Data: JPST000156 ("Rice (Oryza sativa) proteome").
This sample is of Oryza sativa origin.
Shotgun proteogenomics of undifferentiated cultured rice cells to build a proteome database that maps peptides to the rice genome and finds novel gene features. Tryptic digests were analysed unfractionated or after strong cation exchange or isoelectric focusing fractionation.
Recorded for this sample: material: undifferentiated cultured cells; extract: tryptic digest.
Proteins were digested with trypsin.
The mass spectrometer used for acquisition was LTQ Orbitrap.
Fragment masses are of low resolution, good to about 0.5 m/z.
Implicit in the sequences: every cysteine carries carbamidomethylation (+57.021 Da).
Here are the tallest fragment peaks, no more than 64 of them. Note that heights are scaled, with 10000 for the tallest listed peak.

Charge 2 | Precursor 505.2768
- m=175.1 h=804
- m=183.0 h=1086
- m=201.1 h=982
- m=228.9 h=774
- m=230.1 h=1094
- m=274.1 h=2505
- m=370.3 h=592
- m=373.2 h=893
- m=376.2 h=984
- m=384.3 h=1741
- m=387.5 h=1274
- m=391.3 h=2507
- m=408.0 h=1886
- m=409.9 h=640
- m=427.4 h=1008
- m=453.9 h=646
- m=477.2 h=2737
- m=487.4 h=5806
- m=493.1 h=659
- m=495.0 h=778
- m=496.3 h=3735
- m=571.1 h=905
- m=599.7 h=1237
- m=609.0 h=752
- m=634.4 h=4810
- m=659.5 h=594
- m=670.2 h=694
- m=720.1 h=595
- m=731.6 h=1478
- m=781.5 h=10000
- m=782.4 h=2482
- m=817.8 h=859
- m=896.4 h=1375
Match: LDFFNVVR [near certain, 99%]
Modified residues: none; Formula: C48H72N12O12; Monoisotopic mass: 1008.5393 Da; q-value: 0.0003
Annotated peaks: 175.1 [y1], 201.1 [a2], 228.9 [b2], 274.1 [y2], 373.2 [y3], 376.2 [b3], 391.3 [y6^2], 487.4 [y4], 496.3 [prec-H2O^2], 634.4 [y5], 781.5 [y6], 782.4 [y6 M+1], 896.4 [y7]